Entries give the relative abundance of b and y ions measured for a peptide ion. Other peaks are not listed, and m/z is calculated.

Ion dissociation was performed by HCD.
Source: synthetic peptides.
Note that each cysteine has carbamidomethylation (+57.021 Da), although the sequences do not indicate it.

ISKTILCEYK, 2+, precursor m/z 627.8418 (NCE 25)
147.113	20 (y1)
201.123	14 (b2)
310.176	31 (y2)
329.218	16 (b3)
430.266	16 (b4)
439.219	6 (y3)
527.784	97 (y8^2)
543.350	12 (b5)
571.300	100 (y9^2)
599.249	28 (y4)
656.434	10 (b6)
712.333	39 (y5)
816.465	4 (b7)
825.417	42 (y6)
926.465	100 (y7)
945.507	14 (b8)
1054.560	17 (y8)
1108.571	7 (b9)
1141.592	13 (y9)

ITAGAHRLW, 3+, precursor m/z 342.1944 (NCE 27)
205.097	9 (y1)
215.139	4 (b2)
306.174	32 (y4^2)
318.181	5 (y2)
341.693	17 (y5^2)
354.201	5 (b7^2)
370.204	70 (y6^2)
405.722	71 (y7^2)
456.246	60 (y8^2)
474.282	21 (y3)
611.341	45 (y4)
682.378	17 (y5)
707.395	2 (b7)
739.400	100 (y6)
810.437	12 (y7)

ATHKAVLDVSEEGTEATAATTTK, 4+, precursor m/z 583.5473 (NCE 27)
147.113	6 (y1)
173.092	17 (b2)
248.160	10 (y2)
296.669	2 (y6^2)
304.679	2 (b6^2)
310.151	4 (b3)
349.208	12 (y3)
361.221	13 (b7^2)
382.711	4 (y8^2)
418.735	24 (b8^2)
446.561	2 (b13^3)
447.232	2 (y9^2)
450.256	34 (y4)
468.269	24 (b9^2)
480.244	7 (b14^3)
509.283	6 (b5)
511.785	15 (b10^2)
521.293	77 (y5)
546.937	6 (b16^3)
576.306	24 (b11^2)
580.620	7 (b17^3)
592.330	94 (y6)
608.352	13 (b6)
640.828	32 (b12^2)
669.338	35 (b13^2)
693.378	100 (y7)
719.862	39 (b14^2)
720.366	29 (y21^3)
721.436	11 (b7)
764.415	62 (y8)
784.384	40 (b15^2)
819.902	16 (b16^2)
836.462	13 (b8)
862.415	5 (y17^2)
870.426	4 (b17^2)
893.457	20 (y9)
905.945	2 (b18^2)
935.531	16 (b9)
1022.563	5 (b10)
1151.605	4 (b11)

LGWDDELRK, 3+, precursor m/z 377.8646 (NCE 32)
147.113	4 (y1)
171.113	7 (b2)
208.653	1 (y3^2)
273.174	2 (y4^2)
303.214	8 (y2)
330.687	5 (y5^2)
388.201	8 (y6^2)
416.298	27 (y3)
481.241	5 (y7^2)
509.751	10 (y8^2)
545.341	27 (y4)
660.367	40 (y5)
775.394	100 (y6)

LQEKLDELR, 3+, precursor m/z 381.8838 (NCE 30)
175.119	32 (y1)
242.150	9 (b2)
288.203	33 (y2)
387.229	23 (y6^2)
417.246	49 (y3)
451.751	3 (y7^2)
515.780	1 (y8^2)
532.273	91 (y4)
645.357	100 (y5)
773.452	30 (y6)
902.494	3 (y7)

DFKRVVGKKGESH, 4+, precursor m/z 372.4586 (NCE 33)
156.077	97 (y1)
243.109	38 (y2)
263.103	2 (b2)
274.153	3 (b4^2)
279.138	16 (y5^2)
323.687	1 (b5^2)
343.185	5 (y6^2)
353.554	7 (b9^3)
366.212	19 (y10^3)
371.696	17 (y7^2)
372.151	4 (y3)
373.221	2 (b6^2)
401.732	2 (b7^2)
408.911	100 (y11^3)
421.230	8 (y8^2)
429.173	69 (y4)
444.586	2 (b12^3)
457.933	61 (y12^3)
465.780	6 (b8^2)
470.764	3 (y9^2)
547.299	3 (b4)
548.815	2 (y10^2)
557.268	20 (y5)
612.862	2 (y11^2)
646.367	2 (b5)
742.384	2 (y7)
745.436	1 (b6)
802.457	2 (b7)

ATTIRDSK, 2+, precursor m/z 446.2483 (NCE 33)
147.113	53 (y1)
173.092	22 (b2)
234.145	62 (y2)
360.206	13 (y6^2)
410.730	19 (y7^2)
505.273	12 (y4)
543.325	6 (b5)
618.357	24 (y5)
658.352	56 (b6)
719.405	100 (y6)
820.452	23 (y7)

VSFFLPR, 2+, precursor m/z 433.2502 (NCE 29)
175.119	8 (y1)
187.108	26 (b2)
266.666	2 (y4^2)
272.172	26 (y2)
334.176	1 (b3)
340.200	6 (y5^2)
385.256	50 (y3)
532.324	100 (y4)
679.393	93 (y5)
766.425	92 (y6)

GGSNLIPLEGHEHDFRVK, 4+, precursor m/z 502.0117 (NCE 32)
115.050	4 (b2)
147.113	2 (y1)
202.082	10 (b3)
275.179	3 (y4^2)
316.125	6 (b4)
401.222	10 (y6^2)
402.282	2 (y3)
429.209	21 (b5)
465.743	2 (y7^2)
488.585	54 (y12^3)
526.279	4 (y13^3)
534.273	8 (y8^2)
542.293	2 (b6)
549.351	22 (y4)
562.783	15 (y9^2)
627.305	31 (y10^2)
664.378	7 (y5)
683.847	32 (y11^2)
732.373	100 (y12^2)
788.915	4 (y13^2)
801.437	9 (y6)
930.479	6 (y7)
1067.538	2 (y8)
1124.560	3 (y9)
1253.602	2 (y10)

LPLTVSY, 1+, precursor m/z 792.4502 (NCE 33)
211.144	100 (b2)
269.113	47 (y2)
324.228	37 (b3)
425.276	65 (b4)
469.229	8 (y4)
524.344	26 (b5)
611.376	7 (b6)
679.366	17 (y6)

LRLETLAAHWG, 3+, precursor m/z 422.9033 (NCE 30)
256.663	4 (b4^2)
270.192	15 (b2)
271.130	6 (y5^2)
307.187	6 (b5^2)
327.672	2 (y6^2)
383.277	8 (b3)
399.178	41 (y3)
470.215	30 (y4)
512.319	60 (b4)
541.252	82 (y5)
613.367	100 (b5)
654.336	10 (y6)
726.451	16 (b6)
755.383	2 (y7)
797.488	2 (b7)
868.525	2 (b8)

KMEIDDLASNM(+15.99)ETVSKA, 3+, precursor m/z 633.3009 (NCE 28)
218.150	31 (y2)
305.182	56 (y3)
391.192	15 (y7^2)
404.250	22 (y4)
423.207	9 (b7^2)
448.213	11 (y8^2)
458.726	11 (b8^2)
491.729	18 (y9^2)
502.269	13 (b4)
505.298	33 (y5)
527.248	13 (y10^2)
583.790	25 (y11^2)
617.296	15 (b5)
634.341	42 (y6)
732.323	100 (b6)
781.376	27 (y7)
845.407	100 (b7)
895.419	27 (y8)
916.444	51 (b8)
982.451	45 (y9)
1003.477	20 (b9)
1117.519	16 (b10)

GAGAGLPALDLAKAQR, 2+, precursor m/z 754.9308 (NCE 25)
175.119	3 (y1)
186.087	4 (b3)
257.124	5 (b4)
303.178	2 (y2)
314.146	13 (b5)
374.215	6 (y3)
427.230	40 (b6)
457.775	1 (y8^2)
502.310	4 (y4)
524.283	2 (b7)
541.819	68 (y10^2)
573.347	4 (y5)
595.320	2 (b8)
598.362	7 (y11^2)
626.872	12 (y12^2)
662.391	5 (y13^2)
686.431	8 (y6)
690.902	11 (y14^2)
708.404	3 (b9)
726.420	2 (y15^2)
801.458	8 (y7)
823.431	2 (b10)
914.542	4 (y8)
985.579	4 (y9)
1007.552	1 (b12)
1082.632	100 (y10)
1195.716	2 (y11)
1252.737	5 (y12)

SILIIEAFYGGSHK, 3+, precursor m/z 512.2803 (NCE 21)
201.123	23 (b2)
314.207	7 (b3)
427.292	1 (b4)
433.711	1 (y8^2)
485.247	3 (y5)
498.233	3 (y9^2)
554.775	22 (y10^2)
611.317	25 (y11^2)
648.310	4 (y6)
667.859	100 (y12^2)
795.378	3 (y7)
866.416	3 (y8)
995.458	3 (y9)
1108.542	3 (y10)